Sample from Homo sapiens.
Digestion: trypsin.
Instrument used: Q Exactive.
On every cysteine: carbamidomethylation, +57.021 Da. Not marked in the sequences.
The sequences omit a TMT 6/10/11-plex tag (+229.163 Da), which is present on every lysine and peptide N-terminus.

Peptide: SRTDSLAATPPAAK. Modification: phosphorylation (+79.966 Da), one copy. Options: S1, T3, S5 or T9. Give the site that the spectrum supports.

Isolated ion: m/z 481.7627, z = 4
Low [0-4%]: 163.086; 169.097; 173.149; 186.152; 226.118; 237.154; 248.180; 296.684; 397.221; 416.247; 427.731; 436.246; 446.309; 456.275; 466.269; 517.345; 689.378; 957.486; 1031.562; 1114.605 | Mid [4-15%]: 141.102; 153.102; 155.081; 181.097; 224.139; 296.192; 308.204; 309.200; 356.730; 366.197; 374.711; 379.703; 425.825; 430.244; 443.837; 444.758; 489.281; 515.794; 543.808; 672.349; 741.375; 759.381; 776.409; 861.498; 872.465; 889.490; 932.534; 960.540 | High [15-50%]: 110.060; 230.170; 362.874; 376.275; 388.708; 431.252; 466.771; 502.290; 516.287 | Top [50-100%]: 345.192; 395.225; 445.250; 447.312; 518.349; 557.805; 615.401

ion(s): b5^2+ at 388.708, b6^2+ at 445.250 and b8^2+ at 516.287 | fits: T9 | does not fit: S5. The ions b4^2+ at 345.192, b5^2+ at 388.708 and b6^2+ at 445.250 fit T9 and not T3. Take b4^2+ at 345.192, b5^2+ at 388.708 and b6^2+ at 445.250: this evidence fits T9 and not S1. The modified site is T9, giving SRTDSLAAT[Phospho]PPAAK.

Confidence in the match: 99%
Fragment annotation:
557.805: b9-H3PO4^2+
615.401: y4
447.312: y2
345.192: b4^2+
445.250: b6^2+
518.349: y3
388.708: b5^2+
376.275: y1
230.170: whole tag
516.287: b8^2+
759.381: b5-NH3
889.490: b6
379.703: b5-H2O^2+
672.349: b4-NH3
308.204: y4^2+
776.409: b5
861.498: a6
141.102: internal-PA-CO
872.465: b6-NH3
356.730: y5^2+
169.097: internal-PA
689.378: b4
237.154: b2^2+
1114.605: b9-H3PO4
456.275: b2-NH3
1031.562: b8
436.246: b6-H2O^2+